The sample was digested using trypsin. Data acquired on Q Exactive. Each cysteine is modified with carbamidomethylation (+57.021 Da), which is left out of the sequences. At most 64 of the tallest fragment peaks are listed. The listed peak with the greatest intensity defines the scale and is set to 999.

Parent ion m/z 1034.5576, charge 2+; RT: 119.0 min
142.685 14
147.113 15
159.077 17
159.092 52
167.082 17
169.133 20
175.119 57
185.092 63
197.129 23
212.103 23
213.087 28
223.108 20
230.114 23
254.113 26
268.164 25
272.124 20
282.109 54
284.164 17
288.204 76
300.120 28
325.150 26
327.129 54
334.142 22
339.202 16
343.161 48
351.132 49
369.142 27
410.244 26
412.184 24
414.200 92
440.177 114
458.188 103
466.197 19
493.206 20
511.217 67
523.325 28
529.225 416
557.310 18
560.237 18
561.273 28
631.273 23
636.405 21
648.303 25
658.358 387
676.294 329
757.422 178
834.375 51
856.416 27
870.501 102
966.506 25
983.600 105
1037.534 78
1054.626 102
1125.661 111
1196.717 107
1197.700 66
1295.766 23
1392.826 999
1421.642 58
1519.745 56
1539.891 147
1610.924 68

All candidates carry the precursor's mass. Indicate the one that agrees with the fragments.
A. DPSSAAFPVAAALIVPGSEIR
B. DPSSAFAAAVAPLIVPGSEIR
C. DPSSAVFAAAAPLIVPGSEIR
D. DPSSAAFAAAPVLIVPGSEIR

Candidate A, DPSSAAFPVAAALIVPGSEIR. The b and y ion matches total 18 for A, 12 for B, 10 for C and 14 for D.

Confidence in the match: 0.99
Interpreted peaks: 159.077: SA internal, 169.133: PV-CO internal, 175.119: y1, 185.092: a2, 197.129: PV internal, 212.103: SAA-H2O internal, 213.087: b2, 230.114: SAA internal, 268.164: PVA internal, 272.124: a3, 282.109: b3-H2O, 288.204: y2, 300.120: b3, 339.202: PVAA internal, 343.161: PSSA internal, 369.142: b4-H2O, 414.200: PSSAA internal, 440.177: b5-H2O, 458.188: b5, 511.217: b6-H2O, 523.325: PVAAAL internal, 529.225: b6, 648.303: a7, 658.358: y6, 676.294: b7, 757.422: y7, 870.501: y8, 983.600: y9, 1054.626: y10, 1125.661: y11, 1196.717: y12, 1295.766: y13, 1392.826: y14, 1539.891: y15, 1610.924: y16